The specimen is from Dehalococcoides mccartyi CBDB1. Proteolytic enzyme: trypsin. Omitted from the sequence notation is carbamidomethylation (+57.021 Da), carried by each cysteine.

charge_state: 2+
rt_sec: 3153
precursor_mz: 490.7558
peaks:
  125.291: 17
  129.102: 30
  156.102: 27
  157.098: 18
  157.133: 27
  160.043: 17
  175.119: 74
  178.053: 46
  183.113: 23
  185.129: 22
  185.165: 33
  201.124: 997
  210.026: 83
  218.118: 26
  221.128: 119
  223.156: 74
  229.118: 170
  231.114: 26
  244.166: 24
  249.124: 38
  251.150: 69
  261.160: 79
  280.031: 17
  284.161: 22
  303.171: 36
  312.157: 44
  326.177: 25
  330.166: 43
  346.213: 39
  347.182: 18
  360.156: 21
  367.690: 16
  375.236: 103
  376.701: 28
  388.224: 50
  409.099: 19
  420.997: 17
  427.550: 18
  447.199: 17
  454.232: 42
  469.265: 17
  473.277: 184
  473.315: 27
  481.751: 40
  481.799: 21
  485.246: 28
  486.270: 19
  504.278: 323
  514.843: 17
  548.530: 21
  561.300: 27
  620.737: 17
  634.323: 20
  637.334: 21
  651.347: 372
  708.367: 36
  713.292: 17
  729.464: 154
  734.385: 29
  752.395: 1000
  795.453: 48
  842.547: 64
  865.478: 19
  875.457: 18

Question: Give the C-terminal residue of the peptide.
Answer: R, that is, arginine.

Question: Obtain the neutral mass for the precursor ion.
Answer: 979.497 Da. Working: subtract the proton mass 1.00728 from the m/z, then multiply by 2.

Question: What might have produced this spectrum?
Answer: DITFETVR (confidence 99%)

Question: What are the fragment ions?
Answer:
y6: 752.395
a2: 201.124
y5: 651.347
y4: 504.278
b2: 229.118
int. TF-CO: 221.128
y3: 375.236
y1: 175.119
b3-H2O: 312.157
b3: 330.166
prec-H2O^2: 481.751
int. TF: 249.124
y6-H2O: 734.385
y6^2: 376.701
int. TF-H2O: 231.114
y5^2: 326.177
y5-NH3: 634.323
y4-H2O: 486.270
y7: 865.478

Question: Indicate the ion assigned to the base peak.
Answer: That's y6 at m/z 752.395, in other words the last 6 residues (TFETVR), charge 1+.